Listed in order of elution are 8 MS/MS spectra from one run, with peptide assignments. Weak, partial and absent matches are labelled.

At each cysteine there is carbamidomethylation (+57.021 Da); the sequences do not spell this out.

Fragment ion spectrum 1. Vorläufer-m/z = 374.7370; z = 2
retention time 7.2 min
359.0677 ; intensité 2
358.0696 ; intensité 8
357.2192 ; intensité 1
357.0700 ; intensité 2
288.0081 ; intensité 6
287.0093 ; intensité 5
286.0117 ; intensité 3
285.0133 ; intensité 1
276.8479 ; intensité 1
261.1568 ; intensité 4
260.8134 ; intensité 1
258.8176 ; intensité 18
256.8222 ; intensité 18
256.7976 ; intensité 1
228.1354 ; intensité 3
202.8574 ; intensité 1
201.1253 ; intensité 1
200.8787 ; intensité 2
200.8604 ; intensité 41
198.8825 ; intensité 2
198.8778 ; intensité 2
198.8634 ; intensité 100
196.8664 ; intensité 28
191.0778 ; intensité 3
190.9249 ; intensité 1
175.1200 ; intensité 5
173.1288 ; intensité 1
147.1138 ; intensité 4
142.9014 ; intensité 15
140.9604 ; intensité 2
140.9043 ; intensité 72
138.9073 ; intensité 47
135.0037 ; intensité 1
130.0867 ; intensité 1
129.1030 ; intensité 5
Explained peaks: no ion series assigned
Possible sequences: no reliable match

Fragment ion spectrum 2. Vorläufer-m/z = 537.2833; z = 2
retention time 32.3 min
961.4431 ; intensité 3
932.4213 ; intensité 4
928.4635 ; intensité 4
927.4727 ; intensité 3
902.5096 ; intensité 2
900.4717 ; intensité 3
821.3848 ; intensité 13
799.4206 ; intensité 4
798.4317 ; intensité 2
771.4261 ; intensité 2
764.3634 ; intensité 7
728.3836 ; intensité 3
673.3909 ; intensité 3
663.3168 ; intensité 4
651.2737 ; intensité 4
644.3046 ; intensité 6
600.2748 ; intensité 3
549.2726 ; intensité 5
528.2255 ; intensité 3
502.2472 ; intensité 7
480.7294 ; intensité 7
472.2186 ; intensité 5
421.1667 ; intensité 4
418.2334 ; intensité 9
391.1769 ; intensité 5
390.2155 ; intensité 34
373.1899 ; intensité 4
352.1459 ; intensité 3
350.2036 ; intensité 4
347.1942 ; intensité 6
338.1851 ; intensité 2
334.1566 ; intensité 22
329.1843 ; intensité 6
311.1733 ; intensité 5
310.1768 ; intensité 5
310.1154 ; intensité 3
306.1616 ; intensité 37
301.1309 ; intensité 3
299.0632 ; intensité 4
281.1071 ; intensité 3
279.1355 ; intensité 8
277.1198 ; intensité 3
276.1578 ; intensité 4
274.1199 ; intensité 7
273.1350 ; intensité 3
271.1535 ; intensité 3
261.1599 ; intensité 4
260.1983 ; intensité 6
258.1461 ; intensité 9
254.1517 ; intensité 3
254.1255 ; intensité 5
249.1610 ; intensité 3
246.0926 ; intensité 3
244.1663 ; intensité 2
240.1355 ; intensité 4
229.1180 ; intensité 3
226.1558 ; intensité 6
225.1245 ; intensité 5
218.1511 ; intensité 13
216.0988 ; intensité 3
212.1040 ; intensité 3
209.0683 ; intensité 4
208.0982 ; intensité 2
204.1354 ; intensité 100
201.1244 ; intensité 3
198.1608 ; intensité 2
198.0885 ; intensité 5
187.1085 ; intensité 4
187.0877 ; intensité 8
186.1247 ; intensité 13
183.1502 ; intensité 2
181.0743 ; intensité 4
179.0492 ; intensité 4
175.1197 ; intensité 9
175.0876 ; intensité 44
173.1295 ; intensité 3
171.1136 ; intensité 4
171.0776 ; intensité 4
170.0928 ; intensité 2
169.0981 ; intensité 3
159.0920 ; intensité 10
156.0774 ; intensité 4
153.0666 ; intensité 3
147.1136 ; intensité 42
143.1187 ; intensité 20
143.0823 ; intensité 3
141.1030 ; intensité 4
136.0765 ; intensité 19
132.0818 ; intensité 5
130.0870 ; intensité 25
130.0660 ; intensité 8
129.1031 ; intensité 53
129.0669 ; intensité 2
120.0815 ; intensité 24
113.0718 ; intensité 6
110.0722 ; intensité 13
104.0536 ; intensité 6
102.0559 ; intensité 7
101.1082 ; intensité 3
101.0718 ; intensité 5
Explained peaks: no ion series assigned
Possible sequences: unassigned

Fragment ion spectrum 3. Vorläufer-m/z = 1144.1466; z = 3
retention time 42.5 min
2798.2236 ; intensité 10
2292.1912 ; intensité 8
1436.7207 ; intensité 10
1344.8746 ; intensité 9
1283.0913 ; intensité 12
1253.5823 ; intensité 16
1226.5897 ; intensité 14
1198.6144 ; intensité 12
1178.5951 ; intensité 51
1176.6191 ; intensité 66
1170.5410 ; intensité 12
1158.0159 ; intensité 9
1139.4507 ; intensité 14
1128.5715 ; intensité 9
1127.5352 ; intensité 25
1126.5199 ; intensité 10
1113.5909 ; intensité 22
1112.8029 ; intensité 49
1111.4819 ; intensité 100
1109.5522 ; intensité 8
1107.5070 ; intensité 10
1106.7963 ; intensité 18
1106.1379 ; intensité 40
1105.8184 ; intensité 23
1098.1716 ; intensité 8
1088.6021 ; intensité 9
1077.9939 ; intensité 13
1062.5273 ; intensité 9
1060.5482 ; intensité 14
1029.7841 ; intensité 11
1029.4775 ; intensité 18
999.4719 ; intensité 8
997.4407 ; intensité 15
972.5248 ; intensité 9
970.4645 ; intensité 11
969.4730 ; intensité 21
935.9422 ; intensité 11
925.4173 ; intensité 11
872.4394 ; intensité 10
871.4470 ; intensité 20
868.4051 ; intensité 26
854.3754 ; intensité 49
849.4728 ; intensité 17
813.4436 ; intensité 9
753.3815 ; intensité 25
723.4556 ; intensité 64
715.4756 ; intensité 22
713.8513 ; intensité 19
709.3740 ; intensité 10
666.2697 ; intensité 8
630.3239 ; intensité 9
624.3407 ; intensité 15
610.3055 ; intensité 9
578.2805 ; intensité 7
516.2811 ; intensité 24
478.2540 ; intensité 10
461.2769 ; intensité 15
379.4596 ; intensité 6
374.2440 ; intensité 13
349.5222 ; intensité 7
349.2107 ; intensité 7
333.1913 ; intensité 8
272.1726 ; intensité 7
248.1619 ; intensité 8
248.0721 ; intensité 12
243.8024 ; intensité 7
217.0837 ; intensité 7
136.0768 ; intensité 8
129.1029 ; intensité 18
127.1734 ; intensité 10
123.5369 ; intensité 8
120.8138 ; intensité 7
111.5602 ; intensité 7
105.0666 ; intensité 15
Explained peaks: no ion series assigned
Possible sequences: no peptide assigned

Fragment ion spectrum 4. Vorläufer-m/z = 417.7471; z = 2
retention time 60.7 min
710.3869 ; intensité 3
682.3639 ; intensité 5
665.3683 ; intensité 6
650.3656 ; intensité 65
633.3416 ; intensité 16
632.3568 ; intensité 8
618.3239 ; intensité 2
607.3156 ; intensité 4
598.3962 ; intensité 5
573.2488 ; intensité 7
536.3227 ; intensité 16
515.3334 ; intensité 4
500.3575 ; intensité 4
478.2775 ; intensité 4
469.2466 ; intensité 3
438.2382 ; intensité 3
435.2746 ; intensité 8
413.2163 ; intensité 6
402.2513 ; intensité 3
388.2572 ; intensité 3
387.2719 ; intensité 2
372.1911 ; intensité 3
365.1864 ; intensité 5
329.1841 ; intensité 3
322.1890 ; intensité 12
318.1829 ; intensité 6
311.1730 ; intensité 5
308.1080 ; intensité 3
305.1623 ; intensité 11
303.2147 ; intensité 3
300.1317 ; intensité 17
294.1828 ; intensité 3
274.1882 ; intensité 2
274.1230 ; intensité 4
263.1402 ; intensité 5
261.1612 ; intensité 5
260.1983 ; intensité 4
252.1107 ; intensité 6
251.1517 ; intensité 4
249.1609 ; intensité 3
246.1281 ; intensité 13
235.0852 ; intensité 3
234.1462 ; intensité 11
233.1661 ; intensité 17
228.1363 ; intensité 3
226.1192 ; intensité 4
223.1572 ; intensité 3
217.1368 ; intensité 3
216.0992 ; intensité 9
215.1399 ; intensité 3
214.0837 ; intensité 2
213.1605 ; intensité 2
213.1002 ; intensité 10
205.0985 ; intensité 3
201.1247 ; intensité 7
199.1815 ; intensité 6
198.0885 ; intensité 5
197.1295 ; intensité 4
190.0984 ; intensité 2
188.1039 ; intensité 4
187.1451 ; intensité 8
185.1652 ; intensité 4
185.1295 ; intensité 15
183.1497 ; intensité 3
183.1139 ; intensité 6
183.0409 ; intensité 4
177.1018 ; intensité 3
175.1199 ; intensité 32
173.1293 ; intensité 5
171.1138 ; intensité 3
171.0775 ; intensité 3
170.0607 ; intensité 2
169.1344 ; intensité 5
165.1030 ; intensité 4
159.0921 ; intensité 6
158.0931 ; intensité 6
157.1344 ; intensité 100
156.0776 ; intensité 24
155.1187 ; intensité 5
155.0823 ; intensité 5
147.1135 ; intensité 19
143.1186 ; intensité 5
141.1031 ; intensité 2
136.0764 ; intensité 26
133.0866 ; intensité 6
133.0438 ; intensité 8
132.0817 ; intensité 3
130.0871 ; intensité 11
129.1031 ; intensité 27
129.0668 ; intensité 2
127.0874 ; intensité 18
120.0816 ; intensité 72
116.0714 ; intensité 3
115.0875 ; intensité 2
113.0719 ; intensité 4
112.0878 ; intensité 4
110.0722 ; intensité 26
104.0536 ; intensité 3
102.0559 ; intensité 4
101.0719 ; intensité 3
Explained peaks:
175.1199,y1 +R
322.1890,y2 +F
435.2746,y3 +I
536.3227,y4 +T
650.3656,y5 +N
185.1295,b2 +AI
158.0931,y1-NH3
305.1623,y2-NH3
632.3568,y5-H2O
633.3416,y5-NH3
157.1344,a2
187.1451,internal TI-CO
188.1039,internal NT-CO
197.1295,internal TI-H2O
198.0885,internal NT-H2O
215.1399,internal TI
216.0992,internal NT
228.1363,internal IN
233.1661,internal IF-CO
261.1612,internal IF
311.1730,internal INT-H2O
329.1841,internal INT
112.0878,Imm-R-NH3
120.0816,Imm-F
Possible sequences: {"AINTIFR": 0.90}

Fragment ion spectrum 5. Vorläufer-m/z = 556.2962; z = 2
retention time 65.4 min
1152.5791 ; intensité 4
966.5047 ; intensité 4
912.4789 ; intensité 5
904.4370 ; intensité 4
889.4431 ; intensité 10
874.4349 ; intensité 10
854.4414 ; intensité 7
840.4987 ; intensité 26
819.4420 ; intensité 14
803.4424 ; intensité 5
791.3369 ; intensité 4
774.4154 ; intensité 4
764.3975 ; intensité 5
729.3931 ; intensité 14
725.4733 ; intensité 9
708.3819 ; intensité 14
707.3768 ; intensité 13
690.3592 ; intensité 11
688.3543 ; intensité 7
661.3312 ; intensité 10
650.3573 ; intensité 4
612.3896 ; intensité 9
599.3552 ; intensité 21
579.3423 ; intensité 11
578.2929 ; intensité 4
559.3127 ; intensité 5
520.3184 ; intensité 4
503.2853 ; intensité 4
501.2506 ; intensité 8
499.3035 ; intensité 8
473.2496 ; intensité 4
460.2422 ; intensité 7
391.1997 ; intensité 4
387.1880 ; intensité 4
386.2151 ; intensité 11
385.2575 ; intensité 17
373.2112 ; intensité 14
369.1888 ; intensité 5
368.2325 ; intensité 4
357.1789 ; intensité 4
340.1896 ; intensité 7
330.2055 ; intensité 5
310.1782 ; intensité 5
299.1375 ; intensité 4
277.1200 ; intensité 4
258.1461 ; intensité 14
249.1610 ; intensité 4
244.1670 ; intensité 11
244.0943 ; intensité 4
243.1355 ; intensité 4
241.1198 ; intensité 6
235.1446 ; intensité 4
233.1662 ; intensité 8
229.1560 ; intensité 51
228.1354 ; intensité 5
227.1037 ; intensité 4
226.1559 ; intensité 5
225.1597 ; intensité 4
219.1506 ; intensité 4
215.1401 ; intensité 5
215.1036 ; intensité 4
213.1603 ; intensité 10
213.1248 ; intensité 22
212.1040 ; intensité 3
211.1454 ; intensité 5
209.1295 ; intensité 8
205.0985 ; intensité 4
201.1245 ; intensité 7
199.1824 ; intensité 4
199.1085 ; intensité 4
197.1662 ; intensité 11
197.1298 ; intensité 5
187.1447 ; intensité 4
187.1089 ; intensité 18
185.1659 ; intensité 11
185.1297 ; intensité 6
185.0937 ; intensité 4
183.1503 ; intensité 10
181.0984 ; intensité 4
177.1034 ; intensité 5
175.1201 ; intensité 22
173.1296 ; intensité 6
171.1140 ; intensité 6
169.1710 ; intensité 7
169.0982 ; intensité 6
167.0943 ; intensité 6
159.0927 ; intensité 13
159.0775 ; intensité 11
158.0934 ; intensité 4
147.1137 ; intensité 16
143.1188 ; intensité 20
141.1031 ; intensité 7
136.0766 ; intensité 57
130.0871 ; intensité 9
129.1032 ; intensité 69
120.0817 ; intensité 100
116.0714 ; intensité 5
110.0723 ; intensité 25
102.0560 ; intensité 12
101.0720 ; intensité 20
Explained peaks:
147.1137,y1 +K
503.2853,y4 +VQE
650.3573,y5 +F
171.1140,b2 +GL
708.3819,b6
129.1032,y1-H2O
130.0871,y1-NH3
258.1461,y2-H2O
387.1880,y3-NH3
690.3592,b6-H2O
143.1188,a2
357.1789,internal VQE
101.0720,Imm-Q
102.0560,Imm-E
120.0817,Imm-F
136.0766,Imm-Y
Possible sequences: {"GLQYFVQEK": 0.70, "TGVFPSNYVK": 0.05}

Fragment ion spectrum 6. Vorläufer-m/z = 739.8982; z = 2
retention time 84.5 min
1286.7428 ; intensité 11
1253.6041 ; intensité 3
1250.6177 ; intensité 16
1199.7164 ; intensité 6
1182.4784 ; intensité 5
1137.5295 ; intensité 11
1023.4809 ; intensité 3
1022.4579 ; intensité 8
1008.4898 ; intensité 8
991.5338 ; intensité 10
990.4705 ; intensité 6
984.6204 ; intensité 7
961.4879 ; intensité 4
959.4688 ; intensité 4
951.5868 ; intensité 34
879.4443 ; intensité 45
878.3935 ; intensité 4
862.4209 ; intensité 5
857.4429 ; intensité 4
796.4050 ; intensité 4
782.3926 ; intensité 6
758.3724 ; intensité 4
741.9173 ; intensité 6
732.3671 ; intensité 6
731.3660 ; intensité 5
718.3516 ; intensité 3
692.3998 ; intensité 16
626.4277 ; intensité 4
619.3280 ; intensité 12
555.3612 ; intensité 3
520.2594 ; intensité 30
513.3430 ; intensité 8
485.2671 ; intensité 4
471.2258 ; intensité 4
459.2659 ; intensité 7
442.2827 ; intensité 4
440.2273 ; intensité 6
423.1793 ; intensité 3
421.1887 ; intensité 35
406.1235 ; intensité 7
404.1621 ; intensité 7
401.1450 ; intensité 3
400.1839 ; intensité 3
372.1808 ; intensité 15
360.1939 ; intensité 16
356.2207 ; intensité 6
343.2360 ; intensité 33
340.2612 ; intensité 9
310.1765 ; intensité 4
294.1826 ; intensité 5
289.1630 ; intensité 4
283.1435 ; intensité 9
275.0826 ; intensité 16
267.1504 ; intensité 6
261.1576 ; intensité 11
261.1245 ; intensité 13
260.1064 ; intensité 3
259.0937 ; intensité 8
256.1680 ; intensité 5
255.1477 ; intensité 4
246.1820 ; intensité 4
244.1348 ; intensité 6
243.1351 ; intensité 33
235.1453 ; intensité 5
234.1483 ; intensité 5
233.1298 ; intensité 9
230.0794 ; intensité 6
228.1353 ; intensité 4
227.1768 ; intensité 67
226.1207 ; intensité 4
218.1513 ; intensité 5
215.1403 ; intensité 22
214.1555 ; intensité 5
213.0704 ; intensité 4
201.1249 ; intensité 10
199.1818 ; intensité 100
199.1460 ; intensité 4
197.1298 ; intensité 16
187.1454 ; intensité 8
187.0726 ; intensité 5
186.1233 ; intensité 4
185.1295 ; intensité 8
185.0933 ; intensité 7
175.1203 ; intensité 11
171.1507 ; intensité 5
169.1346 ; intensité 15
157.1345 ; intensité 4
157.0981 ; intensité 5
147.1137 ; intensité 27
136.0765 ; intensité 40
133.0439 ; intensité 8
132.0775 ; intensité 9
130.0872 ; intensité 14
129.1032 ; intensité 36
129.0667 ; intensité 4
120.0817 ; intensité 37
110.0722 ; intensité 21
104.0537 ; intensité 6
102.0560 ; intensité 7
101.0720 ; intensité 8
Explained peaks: no ion series assigned
Possible sequences: not identified

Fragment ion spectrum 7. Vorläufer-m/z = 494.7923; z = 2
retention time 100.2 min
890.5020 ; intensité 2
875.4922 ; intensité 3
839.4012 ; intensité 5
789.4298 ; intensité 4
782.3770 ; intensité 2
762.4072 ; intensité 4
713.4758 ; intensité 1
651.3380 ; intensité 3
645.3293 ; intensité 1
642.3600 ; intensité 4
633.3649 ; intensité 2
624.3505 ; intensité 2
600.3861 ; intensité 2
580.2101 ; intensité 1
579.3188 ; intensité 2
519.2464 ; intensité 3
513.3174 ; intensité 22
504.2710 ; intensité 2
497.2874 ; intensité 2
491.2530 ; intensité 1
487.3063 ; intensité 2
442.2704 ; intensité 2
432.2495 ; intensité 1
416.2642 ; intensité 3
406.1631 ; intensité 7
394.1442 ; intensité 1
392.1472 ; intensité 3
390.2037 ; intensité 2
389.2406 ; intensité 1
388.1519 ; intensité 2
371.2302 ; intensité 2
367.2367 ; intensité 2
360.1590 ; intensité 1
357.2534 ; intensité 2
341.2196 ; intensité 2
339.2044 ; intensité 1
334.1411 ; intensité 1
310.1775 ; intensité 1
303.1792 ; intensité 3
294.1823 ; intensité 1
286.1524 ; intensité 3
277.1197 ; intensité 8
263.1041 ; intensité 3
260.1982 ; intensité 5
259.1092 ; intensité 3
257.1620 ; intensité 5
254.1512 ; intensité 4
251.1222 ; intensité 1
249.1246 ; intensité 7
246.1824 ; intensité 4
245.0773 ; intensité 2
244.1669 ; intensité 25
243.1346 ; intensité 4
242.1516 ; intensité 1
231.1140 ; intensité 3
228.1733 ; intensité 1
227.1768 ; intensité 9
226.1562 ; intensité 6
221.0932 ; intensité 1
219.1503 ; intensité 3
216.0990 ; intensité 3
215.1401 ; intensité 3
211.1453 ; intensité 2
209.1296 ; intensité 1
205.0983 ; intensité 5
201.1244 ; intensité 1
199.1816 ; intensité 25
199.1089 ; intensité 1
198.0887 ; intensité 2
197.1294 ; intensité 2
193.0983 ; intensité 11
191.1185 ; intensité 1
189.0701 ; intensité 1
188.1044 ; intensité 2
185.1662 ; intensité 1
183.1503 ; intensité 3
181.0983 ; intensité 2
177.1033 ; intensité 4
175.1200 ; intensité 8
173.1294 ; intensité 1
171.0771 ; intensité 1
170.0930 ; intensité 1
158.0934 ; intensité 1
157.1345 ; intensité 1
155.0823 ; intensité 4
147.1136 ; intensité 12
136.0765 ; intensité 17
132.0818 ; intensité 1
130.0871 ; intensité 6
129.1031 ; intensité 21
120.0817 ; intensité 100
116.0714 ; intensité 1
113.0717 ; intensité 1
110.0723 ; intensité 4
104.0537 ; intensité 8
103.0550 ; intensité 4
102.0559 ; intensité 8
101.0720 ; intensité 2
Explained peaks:
147.1136,y1 +K
244.1669,y2 +P
357.2534,y3 +I
633.3649,y5 +FE
762.4072,y6 +E
875.4922,y7 +L
227.1768,b2 +IL
129.1031,y1-H2O
130.0871,y1-NH3
226.1562,y2-H2O
199.1816,a2
388.1519,internal EFE-H2O
390.2037,internal LEF
406.1631,internal EFE
519.2464,internal LEFE
102.0559,Imm-E
120.0817,Imm-F
Possible sequences: {"ILEFEIPK": 0.85}
Probable co-eluting peptide: FGMFDEIK, charge 2, m/z 493.74; its peaks: b2 205.0983, y2 260.1982, y3 389.2406, y4 504.2710, y5 651.3380, y6 782.3770, y7 839.4012

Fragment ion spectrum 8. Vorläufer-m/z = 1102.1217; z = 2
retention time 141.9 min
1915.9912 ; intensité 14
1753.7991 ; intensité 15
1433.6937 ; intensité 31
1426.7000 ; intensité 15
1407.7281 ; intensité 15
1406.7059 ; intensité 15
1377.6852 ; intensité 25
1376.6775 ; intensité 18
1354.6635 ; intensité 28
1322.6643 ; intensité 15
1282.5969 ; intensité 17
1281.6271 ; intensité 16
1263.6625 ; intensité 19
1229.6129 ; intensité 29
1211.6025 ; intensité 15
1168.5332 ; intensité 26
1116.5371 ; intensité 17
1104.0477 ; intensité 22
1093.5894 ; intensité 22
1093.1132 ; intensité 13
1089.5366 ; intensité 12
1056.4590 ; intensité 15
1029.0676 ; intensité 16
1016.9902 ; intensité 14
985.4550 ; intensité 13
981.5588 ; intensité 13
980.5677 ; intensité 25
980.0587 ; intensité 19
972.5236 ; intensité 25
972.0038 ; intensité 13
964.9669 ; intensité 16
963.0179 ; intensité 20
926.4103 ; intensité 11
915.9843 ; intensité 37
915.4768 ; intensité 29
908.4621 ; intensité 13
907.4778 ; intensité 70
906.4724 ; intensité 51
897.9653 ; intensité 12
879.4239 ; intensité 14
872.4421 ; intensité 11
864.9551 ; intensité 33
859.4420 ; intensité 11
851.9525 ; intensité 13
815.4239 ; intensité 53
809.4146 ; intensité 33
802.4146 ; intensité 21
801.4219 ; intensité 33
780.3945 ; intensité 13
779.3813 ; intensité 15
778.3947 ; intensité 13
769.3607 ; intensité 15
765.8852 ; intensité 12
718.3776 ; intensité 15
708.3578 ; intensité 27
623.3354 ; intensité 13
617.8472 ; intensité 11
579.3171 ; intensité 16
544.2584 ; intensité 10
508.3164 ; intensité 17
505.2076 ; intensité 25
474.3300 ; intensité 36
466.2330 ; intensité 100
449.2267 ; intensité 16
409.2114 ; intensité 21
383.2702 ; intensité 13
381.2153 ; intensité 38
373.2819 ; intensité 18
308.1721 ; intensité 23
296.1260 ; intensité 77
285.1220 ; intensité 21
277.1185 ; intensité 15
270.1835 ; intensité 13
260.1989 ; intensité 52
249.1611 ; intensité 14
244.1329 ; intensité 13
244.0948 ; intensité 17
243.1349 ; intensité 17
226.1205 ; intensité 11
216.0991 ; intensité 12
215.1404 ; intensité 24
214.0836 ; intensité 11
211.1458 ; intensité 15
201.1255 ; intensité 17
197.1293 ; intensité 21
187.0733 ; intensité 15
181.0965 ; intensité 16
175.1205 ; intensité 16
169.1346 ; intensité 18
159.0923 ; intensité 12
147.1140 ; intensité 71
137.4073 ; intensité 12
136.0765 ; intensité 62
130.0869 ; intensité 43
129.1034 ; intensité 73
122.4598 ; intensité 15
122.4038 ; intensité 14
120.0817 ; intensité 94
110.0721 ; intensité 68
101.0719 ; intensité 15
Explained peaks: no ion series assigned
Possible sequences: none found

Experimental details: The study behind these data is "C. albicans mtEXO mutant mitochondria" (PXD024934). The sample was prepared from Candida albicans. The proteins were cleaved with trypsin. Acquisition details: instrument LTQ Orbitrap Elite, fragmentation HCD.